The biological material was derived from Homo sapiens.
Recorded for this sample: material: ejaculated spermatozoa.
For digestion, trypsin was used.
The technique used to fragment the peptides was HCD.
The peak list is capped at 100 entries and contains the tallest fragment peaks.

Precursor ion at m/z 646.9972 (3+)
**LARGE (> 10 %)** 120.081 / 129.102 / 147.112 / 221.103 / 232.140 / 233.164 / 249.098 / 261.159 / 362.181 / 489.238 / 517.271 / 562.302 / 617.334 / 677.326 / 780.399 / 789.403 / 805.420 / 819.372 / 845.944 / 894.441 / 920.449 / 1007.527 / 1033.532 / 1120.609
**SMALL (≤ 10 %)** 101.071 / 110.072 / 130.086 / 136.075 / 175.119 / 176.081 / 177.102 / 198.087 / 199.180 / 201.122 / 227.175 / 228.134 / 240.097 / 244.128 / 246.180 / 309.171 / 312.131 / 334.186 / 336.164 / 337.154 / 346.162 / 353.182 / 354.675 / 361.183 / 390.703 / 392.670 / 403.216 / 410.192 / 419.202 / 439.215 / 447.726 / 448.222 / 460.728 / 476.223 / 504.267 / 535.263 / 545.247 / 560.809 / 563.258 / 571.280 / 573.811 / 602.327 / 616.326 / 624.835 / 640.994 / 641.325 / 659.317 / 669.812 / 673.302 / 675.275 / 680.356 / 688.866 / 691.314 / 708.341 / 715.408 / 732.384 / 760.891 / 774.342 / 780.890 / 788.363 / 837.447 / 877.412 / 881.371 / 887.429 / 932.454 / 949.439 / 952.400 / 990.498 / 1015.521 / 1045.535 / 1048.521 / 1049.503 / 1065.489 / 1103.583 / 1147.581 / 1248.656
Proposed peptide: [Gln->pyro-Glu]-QHLGGSQQLLNYKQEGR (very strong)
Modifications: cyclisation to pyroglutamate on the N-terminus; Molecular formula: C83H131N27O27; Precursor mass error: -0.5 ppm; Protein match: Semenogelin-2 (SEMG2, Q02383); Order not fixed by the main ion series: Q1-H2
Assignments: y1 (175.12) | y2 (232.14) | y3 (361.18) | y4 (489.24) | y5 (617.33) | y5++ (309.17) | y6 (780.40) | y6++ (390.70) | y7 (894.44) | y7++ (447.73) | y8 (1007.53) | y8++ (504.27) | y9 (1120.61) | y9++ (560.81) | y10 (1248.66) | y10++ (624.84) | y11++ (688.87) | y12++ (732.38) | y13++ (760.89) | y14++ (789.40) | y15++ (845.94) | b2 (249.10) | b3 (362.18) | b4 (419.20) | b5 (476.22) | b6 (563.26) | b7 (691.31) | b7++ (346.16) | b8 (819.37) | b8++ (410.19) | b9 (932.45) | b10 (1045.54) | y7-NH3 (877.41) | y7-NH3++ (439.22) | y8-NH3 (990.50) | y9-NH3 (1103.58) | y10-NH3++ (616.33) | y11-NH3++ (680.36) | b6-H2O (545.25) | b7-H2O (673.30) | b7-H2O++ (337.15) | b14-H2O++ (780.89) | a2 (221.10) | a3 (334.19) | a6 (535.26) | precursor-H2O+++ (640.99) | precursor-NH3+++ (641.33) | internal LL-CO (199.18) | internal LL (227.18) | internal LN (228.13) | imm. Q (101.07) | imm. H (110.07) | imm. Y (136.08)